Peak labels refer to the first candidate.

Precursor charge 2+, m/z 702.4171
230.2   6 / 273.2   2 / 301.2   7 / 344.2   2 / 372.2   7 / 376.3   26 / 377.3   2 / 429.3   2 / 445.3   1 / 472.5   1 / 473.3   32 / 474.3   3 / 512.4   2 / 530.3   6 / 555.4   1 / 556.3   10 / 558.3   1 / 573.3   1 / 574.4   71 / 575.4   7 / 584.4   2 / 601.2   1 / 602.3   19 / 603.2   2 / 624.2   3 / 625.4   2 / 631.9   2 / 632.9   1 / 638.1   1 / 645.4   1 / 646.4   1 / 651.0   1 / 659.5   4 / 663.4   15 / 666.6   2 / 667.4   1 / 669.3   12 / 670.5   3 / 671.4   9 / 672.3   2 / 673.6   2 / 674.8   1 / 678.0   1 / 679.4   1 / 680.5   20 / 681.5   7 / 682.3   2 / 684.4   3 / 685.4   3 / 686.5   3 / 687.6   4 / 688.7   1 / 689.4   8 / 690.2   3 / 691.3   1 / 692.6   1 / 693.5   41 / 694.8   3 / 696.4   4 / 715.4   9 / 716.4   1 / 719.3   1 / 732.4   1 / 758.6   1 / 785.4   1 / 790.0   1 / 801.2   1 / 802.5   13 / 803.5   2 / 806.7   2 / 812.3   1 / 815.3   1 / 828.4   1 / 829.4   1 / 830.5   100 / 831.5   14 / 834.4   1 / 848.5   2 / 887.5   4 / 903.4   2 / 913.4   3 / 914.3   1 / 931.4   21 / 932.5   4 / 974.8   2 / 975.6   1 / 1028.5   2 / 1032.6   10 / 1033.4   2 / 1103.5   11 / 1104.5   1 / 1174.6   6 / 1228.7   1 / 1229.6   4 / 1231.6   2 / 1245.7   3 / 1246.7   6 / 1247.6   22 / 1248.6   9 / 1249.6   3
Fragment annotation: 301.2: b_1, 372.2: b_2, 376.3: y_1, 377.3: y_1 13C, 473.3: y_2 or b_3, 556.3: y_3-18, 574.4: y_3, 575.4: y_3 13C, 584.4: b_4-18, 602.3: b_4, 603.2: b_4 13C, 671.4: y_4-18, 689.4: y_4, 690.2: y_4 13C, 693.5: precursor-18^2, 715.4: b_5, 716.4: b_5 13C, 802.5: y_5, 803.5: y_5 13C, 830.5: b_6, 831.5: b_6 13C, 903.4: a_7, 931.4: y_6 or b_7, 1032.6: y_7, 1033.4: y_7 13C, 1103.5: y_8, 1104.5: y_8 13C
Hits:
1) [TMT6plex]-AATELDTPK[TMT6plex] - 0.99
PTMs: a TMT 6/10/11-plex tag on the N-terminus and a TMT 6/10/11-plex tag on K9; Chemical formula: C56[13C]8H108N12[15N]2O20; Monoisotopic mass: 1402.8073 Da; Precursor mass error: +8.8 ppm; Backbone bonds with an ion: 6 of 8; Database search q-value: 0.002; Source protein: Tenascin (TNC, P24821); Location: 981-989

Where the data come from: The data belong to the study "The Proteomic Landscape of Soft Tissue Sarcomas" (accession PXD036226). Material from Homo sapiens was analysed. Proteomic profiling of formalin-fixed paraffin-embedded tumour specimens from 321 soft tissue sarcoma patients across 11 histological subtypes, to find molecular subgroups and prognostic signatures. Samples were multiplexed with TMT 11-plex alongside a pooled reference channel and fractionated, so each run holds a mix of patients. Conditions of this sample: material: formalin-fixed paraffin-embedded tumour tissue; clinical group: soft tissue sarcoma; mixed: 10 sarcoma patient samples plus pooled reference; fraction: high-pH fraction 04. Digestion protease: trypsin. Peptides were fragmented with CID and the spectra were recorded on Orbitrap Fusion Lumos. MS2 resolution: low (0.5 m/z tolerance).